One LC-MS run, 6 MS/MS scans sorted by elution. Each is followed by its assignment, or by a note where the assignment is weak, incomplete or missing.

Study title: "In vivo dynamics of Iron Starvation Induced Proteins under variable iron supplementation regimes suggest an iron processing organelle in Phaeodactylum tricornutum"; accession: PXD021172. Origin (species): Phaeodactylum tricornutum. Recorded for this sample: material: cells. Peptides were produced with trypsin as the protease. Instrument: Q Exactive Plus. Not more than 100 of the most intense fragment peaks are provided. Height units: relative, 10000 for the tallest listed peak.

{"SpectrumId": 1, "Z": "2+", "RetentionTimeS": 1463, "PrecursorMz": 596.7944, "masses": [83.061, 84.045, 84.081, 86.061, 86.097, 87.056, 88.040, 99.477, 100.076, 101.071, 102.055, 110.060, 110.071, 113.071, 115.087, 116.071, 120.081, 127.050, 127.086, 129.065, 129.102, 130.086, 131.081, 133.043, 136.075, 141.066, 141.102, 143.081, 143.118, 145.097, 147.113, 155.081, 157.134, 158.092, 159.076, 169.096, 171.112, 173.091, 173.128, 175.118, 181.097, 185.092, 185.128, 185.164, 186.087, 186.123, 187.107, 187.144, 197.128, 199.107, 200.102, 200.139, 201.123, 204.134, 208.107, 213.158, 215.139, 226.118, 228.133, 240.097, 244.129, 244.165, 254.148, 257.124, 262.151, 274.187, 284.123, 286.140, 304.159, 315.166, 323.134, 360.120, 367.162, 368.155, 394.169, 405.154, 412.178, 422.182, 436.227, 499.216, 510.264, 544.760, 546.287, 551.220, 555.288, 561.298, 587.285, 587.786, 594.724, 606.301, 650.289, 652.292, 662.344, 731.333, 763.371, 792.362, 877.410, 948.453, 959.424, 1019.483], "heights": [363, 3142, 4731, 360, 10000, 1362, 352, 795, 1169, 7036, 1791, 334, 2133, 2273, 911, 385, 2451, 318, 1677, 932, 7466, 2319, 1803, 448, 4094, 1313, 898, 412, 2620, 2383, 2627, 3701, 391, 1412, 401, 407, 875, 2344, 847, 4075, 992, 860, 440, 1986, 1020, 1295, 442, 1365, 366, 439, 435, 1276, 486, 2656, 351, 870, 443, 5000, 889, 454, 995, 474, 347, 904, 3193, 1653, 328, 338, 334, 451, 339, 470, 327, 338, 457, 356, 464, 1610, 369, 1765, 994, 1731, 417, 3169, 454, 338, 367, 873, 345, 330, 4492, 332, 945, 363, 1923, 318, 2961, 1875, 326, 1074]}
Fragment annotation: [(84.045, "immonium E-H2O"), (86.097, "immonium L/I"), (87.056, "immonium N"), (102.055, "immonium E"), (133.043, "immonium C(cam)"), (145.097, "a2"), (155.081, "b2-H2O"), (158.092, "y1-NH3"), (173.091, "b2"), (175.118, "y1"), (226.118, "b3-H2O"), (244.129, "b3"), (257.124, "internal AAN"), (315.166, "b4"), (405.154, "y3-NH3"), (412.178, "b5-NH3"), (422.182, "y3"), (551.220, "y4"), (587.285, "prec-H2O(2+)"), (587.786, "prec-NH3(2+)"), (650.289, "y5"), (763.371, "y6"), (877.410, "y7"), (948.453, "y8"), (1019.483, "y9")]
Peptide: ATAANLVESC(cam)R as its M+1 isotope
Estimated confidence: very strong
Calculated monoisotopic mass: 1190.5714 Da

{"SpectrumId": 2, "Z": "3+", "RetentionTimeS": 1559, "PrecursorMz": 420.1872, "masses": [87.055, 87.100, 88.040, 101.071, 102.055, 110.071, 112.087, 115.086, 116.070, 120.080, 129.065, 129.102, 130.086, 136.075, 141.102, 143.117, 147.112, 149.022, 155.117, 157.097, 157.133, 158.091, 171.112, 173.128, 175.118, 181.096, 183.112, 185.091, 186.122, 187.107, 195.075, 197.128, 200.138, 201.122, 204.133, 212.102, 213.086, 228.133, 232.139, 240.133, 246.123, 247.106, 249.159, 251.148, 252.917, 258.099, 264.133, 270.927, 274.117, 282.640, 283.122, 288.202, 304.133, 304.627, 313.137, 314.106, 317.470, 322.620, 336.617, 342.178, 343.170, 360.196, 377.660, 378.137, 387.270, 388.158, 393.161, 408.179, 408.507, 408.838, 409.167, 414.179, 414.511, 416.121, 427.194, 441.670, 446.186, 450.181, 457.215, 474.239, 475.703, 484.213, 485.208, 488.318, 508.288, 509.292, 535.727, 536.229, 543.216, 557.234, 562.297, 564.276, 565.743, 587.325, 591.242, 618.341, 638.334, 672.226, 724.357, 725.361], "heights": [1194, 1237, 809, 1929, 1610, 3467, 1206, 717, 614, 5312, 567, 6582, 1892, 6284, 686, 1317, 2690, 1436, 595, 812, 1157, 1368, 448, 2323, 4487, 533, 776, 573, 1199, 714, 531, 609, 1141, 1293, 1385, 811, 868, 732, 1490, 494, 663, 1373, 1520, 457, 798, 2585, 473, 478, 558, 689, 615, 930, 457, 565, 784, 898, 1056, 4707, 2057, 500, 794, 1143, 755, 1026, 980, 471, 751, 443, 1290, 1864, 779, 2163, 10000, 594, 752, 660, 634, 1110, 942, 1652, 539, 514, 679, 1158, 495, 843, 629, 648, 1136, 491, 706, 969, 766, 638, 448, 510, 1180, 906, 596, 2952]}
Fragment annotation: [(87.055, "immonium N"), (101.071, "a1"), (112.087, "immonium R-NH3"), (136.075, "immonium Y"), (158.091, "y1-NH3"), (175.118, "y1"), (232.139, "y2"), (264.133, "a2"), (274.117, "b2-H2O"), (343.170, "y3-NH3"), (360.196, "y3"), (377.660, "y6(2+)"), (388.158, "b3-H2O"), (414.179, "prec-H2O(3+)"), (414.511, "prec-NH3(3+)"), (427.194, "y7(2+)"), (457.215, "y4-NH3"), (474.239, "y4"), (475.703, "y8-NH3(2+)"), (484.213, "y8(2+)"), (557.234, "y9-NH3(2+)"), (565.743, "y9(2+)"), (587.325, "y5"), (672.226, "b5")]
Peptide: QYNVELNQGR with a calcium ion in place of two protons (+37.947 Da); the site is not settled
Estimated confidence: strong

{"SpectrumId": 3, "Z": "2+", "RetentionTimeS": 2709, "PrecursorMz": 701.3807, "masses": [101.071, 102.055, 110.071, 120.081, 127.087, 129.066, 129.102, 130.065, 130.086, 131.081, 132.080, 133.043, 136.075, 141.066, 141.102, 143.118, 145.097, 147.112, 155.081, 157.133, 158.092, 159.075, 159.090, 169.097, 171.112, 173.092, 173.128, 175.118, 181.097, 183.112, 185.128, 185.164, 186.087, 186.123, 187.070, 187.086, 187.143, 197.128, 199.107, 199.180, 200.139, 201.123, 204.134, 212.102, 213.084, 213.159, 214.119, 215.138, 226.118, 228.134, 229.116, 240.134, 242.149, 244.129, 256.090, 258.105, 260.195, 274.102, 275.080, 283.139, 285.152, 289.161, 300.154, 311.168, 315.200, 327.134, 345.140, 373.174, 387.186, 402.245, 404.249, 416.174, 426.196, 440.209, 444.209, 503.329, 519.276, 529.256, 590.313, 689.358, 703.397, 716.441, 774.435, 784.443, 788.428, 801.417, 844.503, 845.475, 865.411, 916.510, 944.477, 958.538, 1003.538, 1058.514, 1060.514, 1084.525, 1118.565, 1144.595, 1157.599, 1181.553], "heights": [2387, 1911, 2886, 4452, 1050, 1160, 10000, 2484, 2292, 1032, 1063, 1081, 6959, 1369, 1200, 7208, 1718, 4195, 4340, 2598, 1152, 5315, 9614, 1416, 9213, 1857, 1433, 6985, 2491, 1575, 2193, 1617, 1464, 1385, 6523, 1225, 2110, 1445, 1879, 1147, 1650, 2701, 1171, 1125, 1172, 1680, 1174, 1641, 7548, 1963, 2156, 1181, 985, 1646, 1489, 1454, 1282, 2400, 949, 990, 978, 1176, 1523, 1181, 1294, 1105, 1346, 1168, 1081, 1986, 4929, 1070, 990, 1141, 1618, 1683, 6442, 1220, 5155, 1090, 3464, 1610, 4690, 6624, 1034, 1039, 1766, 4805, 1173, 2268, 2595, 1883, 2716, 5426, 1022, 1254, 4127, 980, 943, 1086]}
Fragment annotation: [(129.102, "y1-H2O"), (130.086, "y1-NH3"), (143.118, "a2"), (147.112, "y1"), (171.112, "b2"), (214.119, "internal AAA"), (256.090, "internal DSA-H2O"), (260.195, "y2"), (274.102, "internal DSA"), (300.154, "internal AID"), (345.140, "internal DSAA"), (373.174, "internal N(deam)GSL"), (387.186, "internal AIDS"), (404.249, "y4"), (519.276, "y5"), (590.313, "y6"), (703.397, "y7"), (774.435, "y8"), (845.475, "y9"), (916.510, "y10"), (1003.538, "y11"), (1118.565, "y12")]
Peptide: VAIDSAAALAN(deam)GSLK
Estimated confidence: very strong
Calculated monoisotopic mass: 1400.7511 Da

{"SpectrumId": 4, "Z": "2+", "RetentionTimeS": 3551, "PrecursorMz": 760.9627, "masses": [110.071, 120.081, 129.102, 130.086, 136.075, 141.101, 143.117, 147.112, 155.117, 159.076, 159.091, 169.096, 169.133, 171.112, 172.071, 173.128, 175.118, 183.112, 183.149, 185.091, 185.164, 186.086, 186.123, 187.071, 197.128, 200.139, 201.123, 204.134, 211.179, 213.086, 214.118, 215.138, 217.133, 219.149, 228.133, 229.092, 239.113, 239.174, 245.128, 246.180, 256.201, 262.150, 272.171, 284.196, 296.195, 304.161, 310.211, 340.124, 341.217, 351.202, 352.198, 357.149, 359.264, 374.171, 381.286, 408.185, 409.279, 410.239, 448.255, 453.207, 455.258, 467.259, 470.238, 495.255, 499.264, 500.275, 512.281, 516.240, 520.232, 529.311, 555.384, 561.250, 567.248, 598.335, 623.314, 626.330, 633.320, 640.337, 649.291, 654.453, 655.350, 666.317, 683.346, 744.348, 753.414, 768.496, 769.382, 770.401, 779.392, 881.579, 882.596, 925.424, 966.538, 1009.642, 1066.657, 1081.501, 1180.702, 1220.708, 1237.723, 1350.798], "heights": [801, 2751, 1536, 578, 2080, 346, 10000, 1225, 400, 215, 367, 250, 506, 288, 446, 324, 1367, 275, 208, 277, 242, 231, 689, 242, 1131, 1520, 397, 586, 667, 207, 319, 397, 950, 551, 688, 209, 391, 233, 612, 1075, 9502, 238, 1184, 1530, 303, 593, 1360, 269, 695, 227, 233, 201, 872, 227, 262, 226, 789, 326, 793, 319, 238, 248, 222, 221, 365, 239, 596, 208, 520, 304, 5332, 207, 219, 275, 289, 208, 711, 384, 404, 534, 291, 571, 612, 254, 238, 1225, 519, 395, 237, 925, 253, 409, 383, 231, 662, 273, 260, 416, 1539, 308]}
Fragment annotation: [(129.102, "y1-H2O"), (130.086, "y1-NH3"), (143.117, "a1"), (147.112, "y1"), (169.133, "internal VP-CO"), (171.112, "b1"), (172.071, "internal GN"), (186.086, "internal GQ"), (186.123, "internal NV-CO"), (197.128, "internal VP"), (200.139, "internal IN-CO"), (214.118, "internal NV"), (228.133, "internal IN"), (229.092, "internal GNG"), (246.180, "y2"), (256.201, "a2"), (284.196, "b2"), (296.195, "internal VPV"), (310.211, "internal PVI"), (341.217, "b3"), (357.149, "internal GNGQ"), (359.264, "y3"), (409.279, "internal VPVI"), (410.239, "internal NVPV"), (455.258, "b4"), (495.255, "b5-NH3"), (512.281, "b5"), (555.384, "y5"), (623.314, "b6-NH3"), (640.337, "b6"), (654.453, "y6"), (768.496, "y7"), (881.579, "y8"), (966.538, "b9"), (1009.642, "y9"), (1066.657, "y10"), (1180.702, "y11"), (1237.723, "y12"), (1350.798, "y13")]
Peptide: (cam)-LLGNGQINVPVIVK
Estimated confidence: strong
Calculated monoisotopic mass: 1519.9086 Da

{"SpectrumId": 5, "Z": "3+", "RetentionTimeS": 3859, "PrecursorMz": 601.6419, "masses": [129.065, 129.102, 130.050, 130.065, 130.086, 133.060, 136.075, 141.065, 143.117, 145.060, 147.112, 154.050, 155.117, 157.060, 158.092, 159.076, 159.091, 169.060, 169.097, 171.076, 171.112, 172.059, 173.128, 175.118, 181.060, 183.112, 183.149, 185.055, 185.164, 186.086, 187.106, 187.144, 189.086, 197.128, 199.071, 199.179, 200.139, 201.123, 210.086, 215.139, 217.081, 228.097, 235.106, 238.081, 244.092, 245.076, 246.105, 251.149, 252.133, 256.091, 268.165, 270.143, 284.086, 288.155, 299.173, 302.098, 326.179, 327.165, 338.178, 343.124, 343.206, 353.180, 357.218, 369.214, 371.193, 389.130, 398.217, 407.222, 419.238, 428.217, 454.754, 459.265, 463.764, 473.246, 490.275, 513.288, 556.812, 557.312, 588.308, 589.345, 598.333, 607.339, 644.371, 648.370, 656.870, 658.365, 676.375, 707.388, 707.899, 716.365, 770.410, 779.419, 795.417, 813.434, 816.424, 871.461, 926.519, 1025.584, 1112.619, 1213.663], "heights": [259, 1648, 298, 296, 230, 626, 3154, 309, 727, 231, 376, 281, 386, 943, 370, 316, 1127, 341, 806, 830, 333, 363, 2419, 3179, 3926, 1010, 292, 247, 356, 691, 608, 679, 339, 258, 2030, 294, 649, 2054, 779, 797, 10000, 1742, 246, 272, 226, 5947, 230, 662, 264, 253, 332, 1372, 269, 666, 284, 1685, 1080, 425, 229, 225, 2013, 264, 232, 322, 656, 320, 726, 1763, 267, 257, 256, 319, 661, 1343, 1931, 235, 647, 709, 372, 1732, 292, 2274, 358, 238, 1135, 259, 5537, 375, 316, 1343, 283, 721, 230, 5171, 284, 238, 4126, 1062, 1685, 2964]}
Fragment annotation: [(145.060, "internal GS"), (158.092, "y1-NH3"), (169.097, "internal PA"), (171.076, "internal ST-H2O"), (173.128, "internal TV-CO"), (175.118, "y1"), (183.112, "internal TV-H2O"), (187.106, "internal SV"), (189.086, "internal ST"), (201.123, "internal TV"), (217.081, "a2"), (228.097, "internal GST-H2O"), (245.076, "b2"), (246.105, "internal GST"), (251.149, "internal LH"), (270.143, "internal STV-H2O"), (284.086, "b3-H2O"), (288.155, "internal STV"), (302.098, "b3"), (326.179, "y3-NH3"), (343.206, "y3"), (389.130, "b4"), (398.217, "y7-H2O(2+)"), (407.222, "y7(2+)"), (454.754, "y8-H2O(2+)"), (463.764, "y8(2+)"), (473.246, "y4-NH3"), (490.275, "y4"), (556.812, "y10(2+)"), (557.312, "y10(2+) isotope"), (589.345, "y5"), (598.333, "y11-H2O(2+)"), (607.339, "y11(2+)"), (656.870, "y12(2+)"), (658.365, "y6-H2O"), (676.375, "y6"), (707.388, "y13(2+)"), (770.410, "y15-H2O(2+)"), (779.419, "y15(2+)"), (795.417, "y7-H2O"), (813.434, "y7"), (926.519, "y8"), (1025.584, "y9"), (1112.619, "y10"), (1213.663, "y11")]
Peptide: DEGSTVTSVLHSVFPAR as its M+1 isotope
Estimated confidence: very strong
Calculated monoisotopic mass: 1800.9006 Da

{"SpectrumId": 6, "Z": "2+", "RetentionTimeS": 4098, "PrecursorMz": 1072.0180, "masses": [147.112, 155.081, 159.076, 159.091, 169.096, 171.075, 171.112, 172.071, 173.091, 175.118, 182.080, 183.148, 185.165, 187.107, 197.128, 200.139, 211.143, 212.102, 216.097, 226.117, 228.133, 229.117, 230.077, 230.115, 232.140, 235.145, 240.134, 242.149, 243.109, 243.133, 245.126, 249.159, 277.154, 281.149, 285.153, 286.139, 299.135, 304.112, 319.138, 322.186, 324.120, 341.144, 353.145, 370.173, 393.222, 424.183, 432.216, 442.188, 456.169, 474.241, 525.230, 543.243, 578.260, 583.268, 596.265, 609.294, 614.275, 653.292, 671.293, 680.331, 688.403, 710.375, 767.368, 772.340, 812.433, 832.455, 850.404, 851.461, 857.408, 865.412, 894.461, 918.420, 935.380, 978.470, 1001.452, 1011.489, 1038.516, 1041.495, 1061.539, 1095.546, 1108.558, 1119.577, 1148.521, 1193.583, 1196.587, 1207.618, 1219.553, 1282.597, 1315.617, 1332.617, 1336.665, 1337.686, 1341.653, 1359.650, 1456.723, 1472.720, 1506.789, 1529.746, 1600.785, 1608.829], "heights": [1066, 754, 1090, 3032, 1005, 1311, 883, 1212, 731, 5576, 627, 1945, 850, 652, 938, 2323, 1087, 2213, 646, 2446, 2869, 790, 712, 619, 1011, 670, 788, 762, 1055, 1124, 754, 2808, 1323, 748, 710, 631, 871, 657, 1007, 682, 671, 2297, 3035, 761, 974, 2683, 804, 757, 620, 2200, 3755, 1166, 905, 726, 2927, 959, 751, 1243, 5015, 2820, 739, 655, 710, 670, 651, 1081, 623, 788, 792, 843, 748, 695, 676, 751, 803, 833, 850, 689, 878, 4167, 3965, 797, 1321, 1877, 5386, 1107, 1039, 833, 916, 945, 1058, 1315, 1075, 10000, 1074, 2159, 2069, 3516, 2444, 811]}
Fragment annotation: [(171.075, "b2-H2O"), (175.118, "y1"), (232.140, "y2"), (304.112, "b3"), (432.216, "y4"), (832.455, "y8"), (935.380, "b9"), (1108.558, "y10"), (1207.618, "y11"), (1336.665, "y12"), (1506.789, "y14")]
Peptide: STDAC(cam)TGLEVFETSVIAEGR as its M+1 isotope
Estimated confidence: weak